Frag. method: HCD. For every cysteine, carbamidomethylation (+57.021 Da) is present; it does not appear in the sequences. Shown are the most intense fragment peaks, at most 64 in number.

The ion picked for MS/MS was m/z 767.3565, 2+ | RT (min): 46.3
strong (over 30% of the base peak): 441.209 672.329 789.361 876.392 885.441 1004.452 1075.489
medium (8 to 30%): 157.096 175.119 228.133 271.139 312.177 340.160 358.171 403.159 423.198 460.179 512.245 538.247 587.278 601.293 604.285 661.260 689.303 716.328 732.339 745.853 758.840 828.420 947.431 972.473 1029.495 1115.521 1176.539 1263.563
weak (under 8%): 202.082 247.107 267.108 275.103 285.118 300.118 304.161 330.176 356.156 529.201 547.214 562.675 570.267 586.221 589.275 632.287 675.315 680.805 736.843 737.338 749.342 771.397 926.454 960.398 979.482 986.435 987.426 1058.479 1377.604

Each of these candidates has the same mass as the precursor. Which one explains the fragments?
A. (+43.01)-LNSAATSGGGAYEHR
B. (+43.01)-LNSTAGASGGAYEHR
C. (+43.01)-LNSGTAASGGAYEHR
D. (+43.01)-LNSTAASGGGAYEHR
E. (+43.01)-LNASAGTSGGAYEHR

B = (+43.01)-LNSTAGASGGAYEHR. Matched fragment ions of the b and y series: 15 for A, 20 for B, 17 for C, 18 for D and 13 for E.

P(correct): 0.99
Peak assignments: b1 = 157.10, y1 = 175.12, int NS = 202.08, int EH = 267.11, b2 = 271.14, y2 = 312.18, a3 = 330.18, b3-H2O = 340.16, b3 = 358.17, b4-H2O = 441.21, b5-H2O = 512.25, y11(2+) = 538.25, b6 = 587.28, y4 = 604.29, y13(2+) = 632.29, y5 = 675.32, y14(2+) = 689.30, y6 = 732.34, p-NH3(2+) = 758.84, y7 = 789.36, y8 = 876.39, y9 = 947.43, y10-H2O = 986.44, y10-NH3 = 987.43, y10 = 1004.45, y11 = 1075.49, y12 = 1176.54, y13 = 1263.56, y14 = 1377.60